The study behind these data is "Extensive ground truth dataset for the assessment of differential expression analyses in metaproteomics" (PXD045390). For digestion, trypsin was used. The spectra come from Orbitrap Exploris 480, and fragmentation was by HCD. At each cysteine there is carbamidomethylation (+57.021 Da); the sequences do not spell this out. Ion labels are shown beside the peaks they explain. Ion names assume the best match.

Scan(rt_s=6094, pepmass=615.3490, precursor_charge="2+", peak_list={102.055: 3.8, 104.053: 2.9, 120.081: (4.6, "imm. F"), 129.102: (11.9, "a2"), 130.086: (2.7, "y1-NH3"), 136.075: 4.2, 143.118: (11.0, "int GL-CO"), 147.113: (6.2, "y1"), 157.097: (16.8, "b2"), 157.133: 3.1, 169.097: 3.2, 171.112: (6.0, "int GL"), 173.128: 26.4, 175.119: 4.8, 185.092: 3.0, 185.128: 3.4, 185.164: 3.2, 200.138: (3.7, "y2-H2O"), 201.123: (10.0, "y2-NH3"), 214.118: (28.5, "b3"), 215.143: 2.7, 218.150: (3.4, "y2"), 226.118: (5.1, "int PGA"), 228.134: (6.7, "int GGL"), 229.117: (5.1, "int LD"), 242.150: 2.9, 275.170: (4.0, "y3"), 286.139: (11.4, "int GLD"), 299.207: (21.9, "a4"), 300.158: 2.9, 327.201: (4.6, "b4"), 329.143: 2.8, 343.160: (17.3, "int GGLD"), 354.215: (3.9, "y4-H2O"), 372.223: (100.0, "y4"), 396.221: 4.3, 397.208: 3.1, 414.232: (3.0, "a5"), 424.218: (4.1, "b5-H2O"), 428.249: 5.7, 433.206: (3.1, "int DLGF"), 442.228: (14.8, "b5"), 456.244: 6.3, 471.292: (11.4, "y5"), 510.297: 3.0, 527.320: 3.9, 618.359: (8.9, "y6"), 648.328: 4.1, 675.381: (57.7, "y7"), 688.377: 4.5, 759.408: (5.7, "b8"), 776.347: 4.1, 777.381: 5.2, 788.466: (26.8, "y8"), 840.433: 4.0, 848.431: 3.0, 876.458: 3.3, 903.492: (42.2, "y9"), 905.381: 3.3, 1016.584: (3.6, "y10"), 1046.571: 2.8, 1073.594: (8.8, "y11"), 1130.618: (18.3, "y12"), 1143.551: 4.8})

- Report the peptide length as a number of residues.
  The peptide has 13 residues.

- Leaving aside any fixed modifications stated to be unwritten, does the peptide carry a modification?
  No modification to report.

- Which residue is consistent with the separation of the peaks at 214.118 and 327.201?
  A difference of 113.083 is observed; it matches leucine or isoleucine (L/I), residue mass 113.084.

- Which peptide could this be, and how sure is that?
  1. VGGLDLGFVPGAK | 99%

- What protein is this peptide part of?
  NADH-quinone oxidoreductase (nqo3, Q1MIK8, Rhizobium johnstonii), residues 497 to 509; the same sequence is also encoded elsewhere (other genes: 13).